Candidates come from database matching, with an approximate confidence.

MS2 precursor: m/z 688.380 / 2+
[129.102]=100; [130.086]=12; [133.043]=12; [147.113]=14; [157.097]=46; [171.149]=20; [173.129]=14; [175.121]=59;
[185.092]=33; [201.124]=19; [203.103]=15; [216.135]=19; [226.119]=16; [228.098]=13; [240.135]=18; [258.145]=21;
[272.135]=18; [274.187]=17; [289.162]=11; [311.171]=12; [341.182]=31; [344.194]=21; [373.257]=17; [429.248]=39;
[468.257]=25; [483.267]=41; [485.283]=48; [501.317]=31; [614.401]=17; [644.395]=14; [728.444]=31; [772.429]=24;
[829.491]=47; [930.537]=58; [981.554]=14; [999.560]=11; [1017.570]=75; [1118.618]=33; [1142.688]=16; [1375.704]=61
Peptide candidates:
  GVTTSTTNIQVVR	very high
Mods: none
Molecular formula: C57H102N18O21
Calculated monoisotopic mass: 1374.7467 Da
Share of listed intensity explained: 61%
Cleavages seen: 11 of 12
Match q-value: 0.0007
Protein's organism: Saccharomyces cerevisiae
Observed mass: 1374.745 Da
Order not fixed by the main ion series: G1-V2
Annotation: 129.102 (a2), 1017.570 (y9), 175.121 (y1), 930.537 (y8), 829.491 (y7), 157.097 (b2), 185.092 (TT-H2O internal), 1118.618 (y10), 728.444 (y6), 501.317 (y4), 341.182 (b4-H2O), 258.145 (b3), 201.124 (VT internal), 240.135 (b3-H2O), 614.401 (y5), 274.187 (y2), 373.257 (y3), 203.103 (TT internal), 173.129 (VT-CO internal), 999.560 (y9-H2O)

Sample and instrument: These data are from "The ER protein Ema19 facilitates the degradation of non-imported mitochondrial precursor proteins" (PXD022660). Species listed for the study: Chlamydomonas reinhardtii and Saccharomyces cerevisiae. Yeast grown in full glucose medium, glass-bead lysis, GFP-Trap pull-down, on-bead trypsin digest, C18 stage tips; 30 cm C18 column, 90 min gradient, Q Exactive HF, data-dependent top15 HCD. The sample was digested using trypsin. Which instrument? Q Exactive HF. These are deconvoluted peaks, so an ion of higher charge, the precursor included, can appear at its 1+ m/z.